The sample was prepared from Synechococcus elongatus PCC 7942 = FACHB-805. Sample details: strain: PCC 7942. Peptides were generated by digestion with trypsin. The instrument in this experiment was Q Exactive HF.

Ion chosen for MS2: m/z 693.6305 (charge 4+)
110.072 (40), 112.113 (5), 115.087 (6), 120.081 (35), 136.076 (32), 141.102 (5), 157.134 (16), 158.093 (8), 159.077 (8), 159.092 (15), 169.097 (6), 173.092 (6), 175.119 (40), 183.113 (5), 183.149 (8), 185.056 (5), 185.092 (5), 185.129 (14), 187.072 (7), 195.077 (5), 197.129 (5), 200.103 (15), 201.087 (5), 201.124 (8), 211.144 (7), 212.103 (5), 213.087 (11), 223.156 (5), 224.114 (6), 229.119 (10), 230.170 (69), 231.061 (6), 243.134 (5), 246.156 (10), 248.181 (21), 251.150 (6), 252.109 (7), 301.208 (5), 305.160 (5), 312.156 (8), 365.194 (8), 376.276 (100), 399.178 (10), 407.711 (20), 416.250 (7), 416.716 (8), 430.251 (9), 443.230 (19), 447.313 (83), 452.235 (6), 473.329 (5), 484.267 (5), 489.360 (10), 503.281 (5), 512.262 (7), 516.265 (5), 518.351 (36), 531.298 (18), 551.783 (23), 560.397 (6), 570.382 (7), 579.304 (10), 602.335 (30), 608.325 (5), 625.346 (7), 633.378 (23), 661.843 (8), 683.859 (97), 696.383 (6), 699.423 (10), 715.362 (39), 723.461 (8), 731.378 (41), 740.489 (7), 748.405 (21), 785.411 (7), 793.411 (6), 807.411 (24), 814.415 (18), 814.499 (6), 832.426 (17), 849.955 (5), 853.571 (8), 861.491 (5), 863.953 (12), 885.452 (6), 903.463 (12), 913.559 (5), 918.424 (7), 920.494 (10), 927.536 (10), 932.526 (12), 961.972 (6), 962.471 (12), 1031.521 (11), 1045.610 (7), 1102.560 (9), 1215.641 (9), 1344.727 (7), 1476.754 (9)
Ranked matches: {"[TMT6plex]-AETAETAQALFNHLIALDDAAK[TMT6plex]": "99%"}
Mods: a TMT 6/10/11-plex tag on the N-terminus and a TMT 6/10/11-plex tag on K22
Elemental formula: C117[13C]8H201N29[15N]2O39
Theoretical neutral mass: 2770.4907 Da
Mass error: +0.8 ppm
Cleavages seen: 20 of 21
Neutral mass: 2770.493 Da
Marked peaks:
mz,ion
376.276,y1
447.313,y2
518.351,y3
633.378,y4
748.405,y5
861.491,y6
932.526,y7
1045.610,y8
301.208,b1
430.251,b2
531.298,b3
602.335,b4
731.378,b5
832.426,b6
903.463,b7
1031.521,b8
1102.560,b9
1215.641,b10
1476.754,b12
807.411,b13++
863.953,b14++
920.494,b15++
814.415,b6-H2O
885.452,b7-H2O
157.134,AL-CO internal
159.077,DA-CO internal
173.092,TA internal
185.129,AL internal
187.072,DA internal
200.103,AQ internal
201.087,AE internal
201.124,LD-CO internal
223.156,HL-CO internal
224.114,NH-CO internal
229.119,LD internal
231.061,DD internal
251.150,HL internal
252.109,NH internal
365.194,NHL internal
399.178,FNH internal
512.262,LFNH internal
110.072,H immonium
120.081,F immonium
230.170,cleaved tag